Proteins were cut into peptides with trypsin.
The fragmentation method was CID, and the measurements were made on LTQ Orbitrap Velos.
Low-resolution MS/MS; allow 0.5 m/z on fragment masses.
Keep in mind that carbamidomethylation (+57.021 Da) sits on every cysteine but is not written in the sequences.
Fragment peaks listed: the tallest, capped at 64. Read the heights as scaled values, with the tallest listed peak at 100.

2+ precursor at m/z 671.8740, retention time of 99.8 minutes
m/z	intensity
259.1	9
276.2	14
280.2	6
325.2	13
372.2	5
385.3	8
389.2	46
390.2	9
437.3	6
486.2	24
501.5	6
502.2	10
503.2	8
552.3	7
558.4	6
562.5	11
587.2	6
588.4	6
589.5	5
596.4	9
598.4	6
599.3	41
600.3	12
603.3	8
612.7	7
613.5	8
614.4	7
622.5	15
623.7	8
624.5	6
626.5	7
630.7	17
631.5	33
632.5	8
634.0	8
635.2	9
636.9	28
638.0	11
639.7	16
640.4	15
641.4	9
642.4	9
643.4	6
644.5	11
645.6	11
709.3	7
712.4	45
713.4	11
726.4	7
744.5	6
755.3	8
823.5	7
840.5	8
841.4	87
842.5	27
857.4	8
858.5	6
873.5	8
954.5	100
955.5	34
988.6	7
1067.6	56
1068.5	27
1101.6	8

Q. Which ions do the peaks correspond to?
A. y3 385.3 | y4 486.2 | y5 599.3 | y6 712.4 | y7 841.4 | y8 954.5 | y9 1067.6 | y10^2+ 598.4 | b2 276.2 | b3 389.2 | b4 502.2 | b5 631.5 | b6 744.5 | b7 857.4 | y7-18 823.5 | b2-17 259.1 | b3-17 372.2 | b6-18 726.4 | b7-17 840.5 | a5 603.3 | b3 13C 390.2 | y5 13C 600.3 | b5 13C 632.5 | y6 13C 713.4 | y7 13C 842.5 | y8 13C 955.5 | y9 13C 1068.5

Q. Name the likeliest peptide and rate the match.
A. M[Oxidation]QLLEIITTEK[Label:13C(6)15N(2)]
Probability: 99%

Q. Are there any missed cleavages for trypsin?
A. No missed cleavages.